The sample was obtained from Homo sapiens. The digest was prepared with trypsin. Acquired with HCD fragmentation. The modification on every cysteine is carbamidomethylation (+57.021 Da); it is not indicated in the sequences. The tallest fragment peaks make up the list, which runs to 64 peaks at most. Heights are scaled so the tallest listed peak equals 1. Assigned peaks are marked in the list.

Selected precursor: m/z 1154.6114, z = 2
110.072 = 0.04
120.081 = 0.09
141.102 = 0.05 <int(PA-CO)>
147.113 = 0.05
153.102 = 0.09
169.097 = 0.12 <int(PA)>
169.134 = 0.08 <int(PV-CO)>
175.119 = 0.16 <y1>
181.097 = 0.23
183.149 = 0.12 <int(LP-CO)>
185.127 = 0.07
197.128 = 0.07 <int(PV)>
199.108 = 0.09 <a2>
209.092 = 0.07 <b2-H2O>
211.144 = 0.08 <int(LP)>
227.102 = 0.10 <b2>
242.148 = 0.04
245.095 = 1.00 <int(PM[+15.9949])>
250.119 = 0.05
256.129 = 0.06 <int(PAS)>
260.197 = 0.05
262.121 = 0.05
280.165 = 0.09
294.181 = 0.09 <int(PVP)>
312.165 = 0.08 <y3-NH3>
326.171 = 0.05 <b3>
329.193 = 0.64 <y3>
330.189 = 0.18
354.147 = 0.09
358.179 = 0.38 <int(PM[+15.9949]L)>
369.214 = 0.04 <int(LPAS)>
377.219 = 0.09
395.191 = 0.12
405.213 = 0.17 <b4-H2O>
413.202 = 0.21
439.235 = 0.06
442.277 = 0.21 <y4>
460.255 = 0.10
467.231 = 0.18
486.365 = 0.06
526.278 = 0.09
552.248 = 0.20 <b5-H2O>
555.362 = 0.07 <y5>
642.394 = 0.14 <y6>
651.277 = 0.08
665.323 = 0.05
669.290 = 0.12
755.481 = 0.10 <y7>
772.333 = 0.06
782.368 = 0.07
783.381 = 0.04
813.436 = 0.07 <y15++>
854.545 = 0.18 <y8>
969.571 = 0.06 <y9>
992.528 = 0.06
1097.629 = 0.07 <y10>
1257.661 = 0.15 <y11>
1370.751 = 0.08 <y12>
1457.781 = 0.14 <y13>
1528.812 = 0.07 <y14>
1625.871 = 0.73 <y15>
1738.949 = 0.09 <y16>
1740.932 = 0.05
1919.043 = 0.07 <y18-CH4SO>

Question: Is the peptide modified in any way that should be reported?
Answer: Yes; oxidation on M5.

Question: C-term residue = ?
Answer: R = arginine.

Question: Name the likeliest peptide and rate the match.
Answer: EPVPM[+15.9949]LPASLCQDVLSLLPGR (confidence 99%)

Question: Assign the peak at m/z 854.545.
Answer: m/z 854.545 is assigned as y8, that is, the last 8 residues (VLSLLPGR), charge 1+.